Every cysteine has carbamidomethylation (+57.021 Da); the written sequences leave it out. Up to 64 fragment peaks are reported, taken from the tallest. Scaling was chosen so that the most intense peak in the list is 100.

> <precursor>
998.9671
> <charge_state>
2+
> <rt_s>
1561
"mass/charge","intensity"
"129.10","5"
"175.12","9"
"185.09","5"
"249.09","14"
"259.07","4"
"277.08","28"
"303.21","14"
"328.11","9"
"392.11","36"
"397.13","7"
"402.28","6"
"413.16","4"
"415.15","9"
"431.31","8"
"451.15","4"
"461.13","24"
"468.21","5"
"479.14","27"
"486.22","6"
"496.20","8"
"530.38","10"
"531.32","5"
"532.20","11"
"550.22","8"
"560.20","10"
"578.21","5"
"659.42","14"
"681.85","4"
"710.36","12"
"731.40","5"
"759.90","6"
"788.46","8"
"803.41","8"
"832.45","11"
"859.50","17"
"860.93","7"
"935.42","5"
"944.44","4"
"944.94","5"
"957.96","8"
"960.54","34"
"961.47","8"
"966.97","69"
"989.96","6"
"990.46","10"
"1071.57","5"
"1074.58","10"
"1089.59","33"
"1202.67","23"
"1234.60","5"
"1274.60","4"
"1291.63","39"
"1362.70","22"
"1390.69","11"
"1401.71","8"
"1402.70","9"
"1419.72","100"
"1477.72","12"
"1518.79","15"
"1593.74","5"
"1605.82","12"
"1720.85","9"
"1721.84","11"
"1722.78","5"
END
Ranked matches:
1. M(ox)EDSVGCLETAEEVKRK, probability 99%
Modified residues: oxidation on M1 | Elemental formula: C80H137N23O32S2 | Theoretical neutral mass: 1995.9241 Da | Mass error: -2.2 ppm | Explained intensity: 75% | Bonds covered: 14 of 16 | Protein match: Myosin-9 (MYH9, P35579) | Location: 1373-1389
Assignments: 1419.72 (y12+); 966.97 (prec-CH4SO++); 392.11 (b3+); 960.54 (y8+); 1089.59 (y9+); 277.08 (b2+); 479.14 (b4+); 461.13 (b4-H2O+); 1202.67 (y10+); 1362.70 (y11+); 859.50 (y7+); 1518.79 (y13+); 303.21 (y2+); 659.42 (y5+); 249.09 (a2+); 1605.82 (y14+); 710.36 (y12++); 530.38 (y4+); 560.20 (b5-H2O+); 990.46 (prec-NH3++); 328.11 (b3-CH4SO+); 415.15 (b4-CH4SO+); 1720.85 (y15+); 1402.70 (y12-NH3+); 1401.71 (y12-H2O+); 550.22 (a5+); 788.46 (y6+); 803.41 (y14++); 431.31 (y3+); 860.93 (y15++); 989.96 (prec-H2O++); 759.90 (y13++); 1071.57 (y9-H2O+); 578.21 (b5+); 129.10 (y1-H2O+); 681.85 (y11++); 451.15 (a4+); 259.07 (b2-H2O+)

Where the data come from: The sample was prepared from Homo sapiens. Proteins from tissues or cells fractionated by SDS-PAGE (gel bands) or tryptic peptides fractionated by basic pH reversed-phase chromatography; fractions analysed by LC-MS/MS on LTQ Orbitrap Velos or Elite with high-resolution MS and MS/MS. Sample conditions: clinical group: histologically normal; time: fetal; material: testis; extract: basic reversed-phase peptide fractionation; method: basic reversed-phase fractionation, LTQ Orbitrap Elite; fraction: 07. Proteins were subjected to digestion with trypsin. Fragmented using HCD.